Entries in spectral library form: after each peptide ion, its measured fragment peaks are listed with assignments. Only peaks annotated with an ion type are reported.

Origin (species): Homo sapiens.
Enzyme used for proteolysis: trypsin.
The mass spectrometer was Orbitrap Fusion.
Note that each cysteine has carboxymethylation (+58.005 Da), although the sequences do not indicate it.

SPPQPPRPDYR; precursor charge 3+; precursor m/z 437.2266
338.184 10000 "y2"
563.298 6729 "y9²⁺"
157.098 4453 "a2"
175.119 3171 "y1"
450.741 1844 "y7²⁺"
185.093 1312 "b2"
136.076 1238 "Y immonium"
883.447 1194 "y7-NH3"
226.120 1146 "internal PQ"
408.219 844 "y10³⁺"
900.474 712 "y7"
198.125 538 "internal PQ-CO"
321.158 452 "y2-NH3"
550.266 390 "y4"
375.869 282 "y9³⁺"
213.089 273 "internal PD"
743.386 255 "b7-NH3"
112.087 253 "R-NH3 immonium"
167.081 247 "b2-H2O"
506.256 245 "y8-NH3²⁺"
786.387 244 "y6-NH3"
840.443 238 "b8-NH3"
158.091 229 "y1-NH3"
157.111 175 "y1-H2O"
Posterior probability: 99%

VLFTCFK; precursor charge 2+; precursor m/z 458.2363
185.165 10000 "a2"
703.317 8749 "y5"
129.102 7230 "y1-H2O"
120.081 6041 "F immonium"
147.113 5155 "y1"
556.247 3512 "y4"
455.201 3149 "y3"
213.161 3057 "b2"
130.087 2649 "y1-NH3"
816.412 2469 "y6"
294.182 2110 "y2"
Posterior probability: 99%

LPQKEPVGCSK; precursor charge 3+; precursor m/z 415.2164
452.184 10000 "y4"
648.308 8125 "y6"
129.102 6919 "y1-H2O"
234.146 3184 "y2"
483.261 2939 "internal PQKE"
147.113 2607 "y1"
905.445 2566 "y8"
565.784 2266 "y10²⁺"
508.748 2207 "y9-NH3²⁺"
508.251 2180 "y9-H2O²⁺"
551.253 1959 "y5"
130.086 1801 "y1-NH3"
377.525 1783 "y10³⁺"
759.345 1599 "y7-H2O"
324.657 1522 "y6²⁺"
216.135 1431 "y2-H2O"
777.355 1361 "y7"
395.162 1212 "y3"
354.215 1175 "internal PQK"
630.300 1135 "y6-H2O"
183.150 710 "a2"
1016.476 537 "y9-NH3"
578.339 494 "b5-H2O"
580.314 463 "internal PQKEP"
Posterior probability: 99%